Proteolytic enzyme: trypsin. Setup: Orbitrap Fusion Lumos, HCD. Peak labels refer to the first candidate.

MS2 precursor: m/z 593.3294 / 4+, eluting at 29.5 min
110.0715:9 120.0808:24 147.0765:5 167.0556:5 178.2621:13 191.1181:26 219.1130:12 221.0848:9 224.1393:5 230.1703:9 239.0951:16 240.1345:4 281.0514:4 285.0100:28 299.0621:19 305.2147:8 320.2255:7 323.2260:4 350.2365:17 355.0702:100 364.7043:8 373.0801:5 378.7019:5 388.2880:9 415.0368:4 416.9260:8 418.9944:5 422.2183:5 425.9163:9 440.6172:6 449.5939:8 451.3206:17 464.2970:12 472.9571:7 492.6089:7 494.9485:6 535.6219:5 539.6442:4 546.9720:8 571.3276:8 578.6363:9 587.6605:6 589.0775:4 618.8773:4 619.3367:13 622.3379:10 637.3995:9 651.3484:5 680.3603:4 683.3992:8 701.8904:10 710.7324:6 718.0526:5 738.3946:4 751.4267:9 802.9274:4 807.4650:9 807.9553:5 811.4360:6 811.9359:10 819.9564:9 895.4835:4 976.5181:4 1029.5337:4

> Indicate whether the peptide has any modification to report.
Yes, it carries a TMTpro tag on the N-terminus, a TMTpro tag on K6 and a TMTpro tag on K12.

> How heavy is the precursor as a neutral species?
Multiplying (m/z − 1.00728) by 4 gives a neutral mass of 2369.288 Da.

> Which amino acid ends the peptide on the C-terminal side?
Lysine [K].

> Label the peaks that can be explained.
{"451.3206": "y1+ +K[+304.2071]", "637.3995": "y2+ +W", "895.4835": "y4+ +EE", "807.9553": "y8++", "619.3367": "b3+ +[+304.2071]-AQD", "378.7019": "b4++ +H", "422.2183": "b5++ +S", "425.9163": "b6+++ +K[+304.2071]", "449.5939": "b7+++ +A", "492.6089": "b8+++ +E", "802.9274": "b9++ +E", "535.6219": "b9+++", "578.6363": "b10+++ +E", "110.0715": "imm H", "305.2147": "tag ion"}

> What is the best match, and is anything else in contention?
[+304.2071]-AQDHSK[+304.2071]AEEEWK[+304.2071]
Confidence in the match: very high, 99%